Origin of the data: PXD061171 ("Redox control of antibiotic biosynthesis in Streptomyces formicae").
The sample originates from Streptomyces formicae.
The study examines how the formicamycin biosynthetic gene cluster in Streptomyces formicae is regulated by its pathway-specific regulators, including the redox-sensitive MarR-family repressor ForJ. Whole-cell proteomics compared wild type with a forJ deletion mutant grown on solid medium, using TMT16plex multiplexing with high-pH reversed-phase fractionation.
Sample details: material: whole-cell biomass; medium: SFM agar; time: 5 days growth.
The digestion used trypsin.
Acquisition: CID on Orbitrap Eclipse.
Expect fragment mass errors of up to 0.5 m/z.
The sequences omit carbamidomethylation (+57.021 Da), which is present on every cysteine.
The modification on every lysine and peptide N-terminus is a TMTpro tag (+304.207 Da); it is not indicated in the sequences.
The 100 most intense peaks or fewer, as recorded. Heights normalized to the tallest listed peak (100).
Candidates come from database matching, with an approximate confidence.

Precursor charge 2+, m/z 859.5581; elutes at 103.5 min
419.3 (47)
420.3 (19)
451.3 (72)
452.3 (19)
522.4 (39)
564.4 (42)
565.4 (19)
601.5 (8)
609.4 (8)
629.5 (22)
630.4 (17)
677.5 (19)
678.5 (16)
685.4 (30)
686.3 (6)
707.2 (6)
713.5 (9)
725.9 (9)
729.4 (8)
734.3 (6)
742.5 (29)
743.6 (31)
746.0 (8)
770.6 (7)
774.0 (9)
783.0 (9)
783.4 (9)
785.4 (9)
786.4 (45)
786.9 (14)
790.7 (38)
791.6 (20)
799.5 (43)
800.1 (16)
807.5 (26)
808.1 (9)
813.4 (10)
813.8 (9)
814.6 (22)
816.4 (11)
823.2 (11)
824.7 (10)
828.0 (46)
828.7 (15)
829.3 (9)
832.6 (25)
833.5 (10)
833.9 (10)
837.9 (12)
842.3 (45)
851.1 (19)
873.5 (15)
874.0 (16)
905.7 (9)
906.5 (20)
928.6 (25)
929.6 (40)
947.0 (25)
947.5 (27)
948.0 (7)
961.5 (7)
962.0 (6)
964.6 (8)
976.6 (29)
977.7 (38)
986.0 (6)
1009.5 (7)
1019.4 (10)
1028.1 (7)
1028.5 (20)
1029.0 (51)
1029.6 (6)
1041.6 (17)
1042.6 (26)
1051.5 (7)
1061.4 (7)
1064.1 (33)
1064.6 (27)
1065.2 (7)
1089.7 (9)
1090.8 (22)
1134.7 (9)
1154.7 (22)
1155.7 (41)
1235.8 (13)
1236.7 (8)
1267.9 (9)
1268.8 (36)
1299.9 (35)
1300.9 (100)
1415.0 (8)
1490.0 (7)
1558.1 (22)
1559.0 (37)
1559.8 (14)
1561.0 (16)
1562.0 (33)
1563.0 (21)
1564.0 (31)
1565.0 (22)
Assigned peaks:
451.3  y1 +K
564.4  y2 +L
677.5  y3 +L
790.7  y4 +L
905.7  y5 +D
976.6  y6 +A
1089.7  y7 +I
1299.9  y9 +PL
419.3  b1 +N
629.5  b3 +PL
742.5  b4 +I
813.4  b5 +A
928.6  b6 +D
1041.6  b7 +L
1154.7  b8 +L
1267.9  b9 +L
601.5  a3
452.3  y1 M+1
565.4  y2 M+1
791.6  y4 M+1
Top candidate: NPLIADLLLK
Confidence: 99%
Runners-up: none
PTMs: only the fixed ones | Theoretical neutral mass: 1717.0999 Da | Mass error: +1.0 ppm | Backbone bonds with an ion: 8 of 9 | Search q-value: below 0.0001 | Protein match: Lipid II isoglutaminyl synthase (glutamine-hydrolyzing) subunit GatD (gatD, A0A291Q1I9) | Measured neutral mass: 1717.102 Da | Order not shown by the fragments: P2-L3